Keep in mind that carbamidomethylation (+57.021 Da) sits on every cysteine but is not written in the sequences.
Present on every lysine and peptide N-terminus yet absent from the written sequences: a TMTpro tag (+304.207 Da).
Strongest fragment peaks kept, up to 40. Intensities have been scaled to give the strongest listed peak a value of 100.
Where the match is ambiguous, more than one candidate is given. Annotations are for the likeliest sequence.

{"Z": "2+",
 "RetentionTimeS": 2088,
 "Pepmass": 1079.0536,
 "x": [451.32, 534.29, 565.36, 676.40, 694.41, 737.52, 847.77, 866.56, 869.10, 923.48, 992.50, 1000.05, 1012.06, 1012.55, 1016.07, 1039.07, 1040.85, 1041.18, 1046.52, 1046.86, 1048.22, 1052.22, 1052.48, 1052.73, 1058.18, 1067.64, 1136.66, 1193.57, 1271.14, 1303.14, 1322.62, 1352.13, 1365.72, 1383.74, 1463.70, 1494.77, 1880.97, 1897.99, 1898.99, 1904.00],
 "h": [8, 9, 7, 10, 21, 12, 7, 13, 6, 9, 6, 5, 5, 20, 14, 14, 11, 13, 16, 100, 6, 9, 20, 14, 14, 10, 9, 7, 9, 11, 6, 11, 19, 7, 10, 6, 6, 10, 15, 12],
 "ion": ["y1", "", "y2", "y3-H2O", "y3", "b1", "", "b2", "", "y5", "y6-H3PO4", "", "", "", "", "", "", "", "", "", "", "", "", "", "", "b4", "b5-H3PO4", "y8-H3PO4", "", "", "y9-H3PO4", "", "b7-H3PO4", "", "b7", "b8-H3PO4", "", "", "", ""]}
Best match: KESNS[Phospho]NDENK
Certainty: 99%
Modifications: phosphorylation on S5
Formula: C68[13C]21H149N18[15N]6O34P
Explained intensity: 29%
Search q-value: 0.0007
Protein: Uncharacterized protein (PF3D7_1336200, Q8IDW9)
Location: 96-105
Organism: Plasmodium falciparum

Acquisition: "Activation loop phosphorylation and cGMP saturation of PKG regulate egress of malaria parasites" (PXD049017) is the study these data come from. Species: Plasmodium falciparum 3D7. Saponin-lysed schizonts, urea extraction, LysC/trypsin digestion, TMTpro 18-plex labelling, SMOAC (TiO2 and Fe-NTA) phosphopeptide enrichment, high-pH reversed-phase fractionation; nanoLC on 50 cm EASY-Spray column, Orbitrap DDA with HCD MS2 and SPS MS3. Sample conditions: strain: 3D7; material: schizonts; treatment: compound 2 for 2 h then washout for 15 min; extract: phosphopeptides (SMOAC TiO2 and Fe-NTA), high pH reversed-phase fraction; tmt mix: PKG-GFP control, pkg T695A and pkg T695E lines (rapamycin treated), 3 biological x 2 technical replicates; fraction: 4. Proteins were proteolysed with trypsin. Instrument and fragmentation method: Orbitrap Eclipse, CID.